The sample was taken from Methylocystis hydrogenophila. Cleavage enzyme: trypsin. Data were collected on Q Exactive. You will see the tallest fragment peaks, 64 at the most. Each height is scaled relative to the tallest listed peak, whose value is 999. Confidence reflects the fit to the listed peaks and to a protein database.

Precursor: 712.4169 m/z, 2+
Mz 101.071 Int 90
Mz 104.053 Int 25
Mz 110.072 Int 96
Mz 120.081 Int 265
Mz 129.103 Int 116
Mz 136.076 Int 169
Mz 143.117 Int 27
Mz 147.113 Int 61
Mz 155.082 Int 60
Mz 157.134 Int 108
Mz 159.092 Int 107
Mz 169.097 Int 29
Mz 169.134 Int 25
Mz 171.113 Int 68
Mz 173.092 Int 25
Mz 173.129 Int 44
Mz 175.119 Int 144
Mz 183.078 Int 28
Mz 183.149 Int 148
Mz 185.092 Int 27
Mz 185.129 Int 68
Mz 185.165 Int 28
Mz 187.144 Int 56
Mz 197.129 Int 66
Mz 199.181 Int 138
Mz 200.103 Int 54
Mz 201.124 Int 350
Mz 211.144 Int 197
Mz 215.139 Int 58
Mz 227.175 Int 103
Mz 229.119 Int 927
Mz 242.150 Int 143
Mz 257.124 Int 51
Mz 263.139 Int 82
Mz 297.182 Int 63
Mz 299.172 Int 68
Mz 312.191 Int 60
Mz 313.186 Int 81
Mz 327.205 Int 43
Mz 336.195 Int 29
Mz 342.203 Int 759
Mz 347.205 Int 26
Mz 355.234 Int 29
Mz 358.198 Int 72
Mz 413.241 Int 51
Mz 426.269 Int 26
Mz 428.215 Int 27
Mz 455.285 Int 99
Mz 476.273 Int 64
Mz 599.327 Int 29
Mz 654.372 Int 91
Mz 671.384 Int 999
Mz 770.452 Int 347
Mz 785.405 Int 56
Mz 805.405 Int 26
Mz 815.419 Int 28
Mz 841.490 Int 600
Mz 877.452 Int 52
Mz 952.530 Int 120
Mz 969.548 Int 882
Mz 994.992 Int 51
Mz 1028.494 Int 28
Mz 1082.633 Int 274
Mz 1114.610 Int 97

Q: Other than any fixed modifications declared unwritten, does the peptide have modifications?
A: Negative.

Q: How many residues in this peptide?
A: 13 residues long.

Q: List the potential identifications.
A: DLLIQAVPNLTAR (prob. 99%)

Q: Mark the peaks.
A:
175.12 y(1) +R
347.21 y(3) +TA
671.38 y(6) +PNL
336.20 y(6)^2
770.45 y(7) +V
841.49 y(8) +A
969.55 y(9) +Q
1082.63 y(10) +I
229.12 b(2) +DL
342.20 b(3) +L
455.29 b(4) +I
952.53 y(9)-NH3
476.27 y(9)-H2O^2
201.12 a(2)
143.12 AV-CO internal
155.08 TA-H2O internal
169.13 VP-CO internal
171.11 AV internal
173.09 TA internal
187.14 LT-CO internal
197.13 VP internal
199.18 LL-CO internal
200.10 QA internal
215.14 LT internal
227.18 LL internal
242.15 IQ internal
299.17 QAV internal
313.19 IQA internal
355.23 LIQ internal
426.27 LIQA internal
101.07 immonium Q

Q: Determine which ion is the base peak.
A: m/z 671.384 is due to y(6), that is, the last 6 residues (PNLTAR), charge 1+.